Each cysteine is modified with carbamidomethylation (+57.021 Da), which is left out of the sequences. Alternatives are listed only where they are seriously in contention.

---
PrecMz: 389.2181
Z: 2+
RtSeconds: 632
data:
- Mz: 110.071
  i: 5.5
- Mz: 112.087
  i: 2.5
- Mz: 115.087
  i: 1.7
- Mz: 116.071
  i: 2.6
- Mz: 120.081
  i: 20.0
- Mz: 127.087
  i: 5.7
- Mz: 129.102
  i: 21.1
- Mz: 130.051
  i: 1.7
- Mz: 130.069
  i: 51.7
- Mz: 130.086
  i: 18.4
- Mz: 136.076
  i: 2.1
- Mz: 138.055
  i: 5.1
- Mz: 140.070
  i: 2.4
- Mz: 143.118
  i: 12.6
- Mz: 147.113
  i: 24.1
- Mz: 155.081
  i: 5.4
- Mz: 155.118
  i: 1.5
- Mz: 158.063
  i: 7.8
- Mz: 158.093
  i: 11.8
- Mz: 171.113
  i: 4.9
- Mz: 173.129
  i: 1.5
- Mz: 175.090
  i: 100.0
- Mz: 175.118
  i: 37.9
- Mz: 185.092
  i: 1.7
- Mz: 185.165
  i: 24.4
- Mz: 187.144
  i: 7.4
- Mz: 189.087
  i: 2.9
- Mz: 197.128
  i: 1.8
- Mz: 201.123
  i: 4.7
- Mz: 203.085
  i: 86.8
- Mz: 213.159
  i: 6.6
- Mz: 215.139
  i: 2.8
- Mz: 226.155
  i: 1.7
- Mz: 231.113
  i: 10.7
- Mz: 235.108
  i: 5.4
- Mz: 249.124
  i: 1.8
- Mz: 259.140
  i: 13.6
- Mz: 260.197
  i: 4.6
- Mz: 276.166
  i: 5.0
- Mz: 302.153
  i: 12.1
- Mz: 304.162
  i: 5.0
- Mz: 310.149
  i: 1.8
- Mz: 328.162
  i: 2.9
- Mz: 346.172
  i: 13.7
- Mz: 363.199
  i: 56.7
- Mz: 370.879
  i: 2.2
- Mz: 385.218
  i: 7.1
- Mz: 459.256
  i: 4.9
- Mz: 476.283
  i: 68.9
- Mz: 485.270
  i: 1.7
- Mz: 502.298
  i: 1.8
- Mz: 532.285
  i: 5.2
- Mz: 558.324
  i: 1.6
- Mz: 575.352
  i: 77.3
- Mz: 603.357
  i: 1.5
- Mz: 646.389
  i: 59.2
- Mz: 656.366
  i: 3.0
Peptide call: MAVISTR
Est. probability: 99%
Monoisotopic mass: 776.4215 Da
Mass error: +0.2 ppm
Intensity explained: 71%
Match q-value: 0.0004
Order not shown by the fragments: none
Peak labels: a2 (175.090) | b2 (203.085) | y5 (575.352) | y4 (476.283) | y6 (646.389) | y3 (363.199) | y1 (175.118) | int. VI-28 (185.165) | y3-17 (346.172) | y2-17 (259.140) | int. AV-28 (143.118) | b3 (302.153) | y1-17 (158.093) | int. VI (213.159) | y2 (276.166) | int. AV (171.113) | y4-17 (459.256) | int. IS (201.123) | int. ST (189.087) | immonium R-17 (112.087) | y5-17 (558.324) | int. IS-28 (173.129)

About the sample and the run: For digestion, trypsin was used. Acquired on Q Exactive.